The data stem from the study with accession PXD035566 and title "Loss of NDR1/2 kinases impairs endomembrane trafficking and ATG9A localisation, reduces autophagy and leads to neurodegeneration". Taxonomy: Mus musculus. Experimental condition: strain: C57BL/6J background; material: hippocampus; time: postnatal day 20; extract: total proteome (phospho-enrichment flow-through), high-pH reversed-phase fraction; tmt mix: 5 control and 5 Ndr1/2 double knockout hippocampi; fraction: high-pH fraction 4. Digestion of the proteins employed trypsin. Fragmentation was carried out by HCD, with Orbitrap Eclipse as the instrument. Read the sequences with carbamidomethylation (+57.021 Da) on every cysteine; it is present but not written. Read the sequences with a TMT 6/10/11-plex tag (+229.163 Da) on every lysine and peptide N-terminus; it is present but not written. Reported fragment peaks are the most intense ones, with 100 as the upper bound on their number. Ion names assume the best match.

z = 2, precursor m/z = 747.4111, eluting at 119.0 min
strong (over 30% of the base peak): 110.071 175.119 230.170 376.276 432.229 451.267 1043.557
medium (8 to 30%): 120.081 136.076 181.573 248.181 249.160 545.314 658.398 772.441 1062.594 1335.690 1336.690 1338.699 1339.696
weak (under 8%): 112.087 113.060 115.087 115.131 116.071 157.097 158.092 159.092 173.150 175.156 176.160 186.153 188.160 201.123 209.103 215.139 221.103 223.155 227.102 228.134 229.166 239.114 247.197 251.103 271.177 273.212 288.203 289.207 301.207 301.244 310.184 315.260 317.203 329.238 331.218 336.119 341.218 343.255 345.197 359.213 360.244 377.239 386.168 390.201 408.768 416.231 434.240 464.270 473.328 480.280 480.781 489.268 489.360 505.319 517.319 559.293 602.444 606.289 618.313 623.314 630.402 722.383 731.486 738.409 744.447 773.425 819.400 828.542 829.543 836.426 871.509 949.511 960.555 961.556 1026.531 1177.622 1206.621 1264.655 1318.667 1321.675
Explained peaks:
* 175.12 = y1 +R
* 288.20 = y2 +I
* 451.27 = y3 +Y
* 623.31 = y5 +GD
* 722.38 = y6 +V
* 836.43 = y7 +N
* 949.51 = y8 +L
* 1062.59 = y9 +L
* 1177.62 = y10 +D
* 317.20 = b1 +S
* 432.23 = b2 +D
* 545.31 = b3 +L
* 658.40 = b4 +L
* 772.44 = b5 +N
* 871.51 = b6 +V
* 1043.56 = b8 +GD
* 1206.62 = b9 +Y
* 158.09 = y1-NH3
* 271.18 = y2-NH3
* 434.24 = y3-NH3
* 606.29 = y5-NH3
* 819.40 = y7-NH3
* 1026.53 = b8-NH3
* 289.21 = a1
* 517.32 = a3
* 630.40 = a4
* 744.45 = a5
* 738.41 = precursor-H2O++
* 157.10 = internal VG
* 228.13 = internal LN
* 336.12 = internal GDY
* 341.22 = internal LLN
* 386.17 = internal NVGD
* 112.09 = R-NH3 immonium
* 136.08 = Y immonium
* 230.17 = tag ion
Call: SDLLNVGDYIR (99%)
Calculated monoisotopic mass: 1492.8088 Da | Matched intensity: 54% | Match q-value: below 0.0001 | Taxon: Mus musculus | Observed mass: 1492.808 Da | Residues whose order the peaks leave open: G7-D8